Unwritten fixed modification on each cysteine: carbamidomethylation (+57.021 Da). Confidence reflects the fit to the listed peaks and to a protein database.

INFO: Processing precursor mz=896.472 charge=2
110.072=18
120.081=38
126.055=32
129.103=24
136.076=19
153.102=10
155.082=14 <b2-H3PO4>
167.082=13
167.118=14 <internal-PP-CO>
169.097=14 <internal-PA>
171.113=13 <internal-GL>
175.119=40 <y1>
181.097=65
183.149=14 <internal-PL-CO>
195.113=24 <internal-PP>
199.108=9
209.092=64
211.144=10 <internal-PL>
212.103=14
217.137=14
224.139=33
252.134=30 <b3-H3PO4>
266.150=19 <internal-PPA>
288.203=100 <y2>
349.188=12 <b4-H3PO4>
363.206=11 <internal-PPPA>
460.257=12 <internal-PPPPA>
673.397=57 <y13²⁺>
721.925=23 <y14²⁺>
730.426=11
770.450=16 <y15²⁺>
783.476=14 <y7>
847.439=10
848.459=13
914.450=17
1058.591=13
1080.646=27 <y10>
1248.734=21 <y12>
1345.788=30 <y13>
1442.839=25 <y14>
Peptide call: AT(ph)PPPPAPLSPGLIDLR
Assignment confidence: secure, 99%
Modifications: phosphorylation on T2
Monoisotopic mass: 1790.9332 Da
Matched intensity: 57%
Measured neutral mass: 1790.929 Da

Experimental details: Species sampled: Neurospora crassa. Recorded for this sample: strain: FGSC 2489; genotype: wild type; medium: Vogel's salts, pre-grown on 2% sucrose; treatment: D-glucose; dose: 2 mM; time: 2 minute; extract: IMAC phosphopeptide enrichment. Instrument | Q Exactive.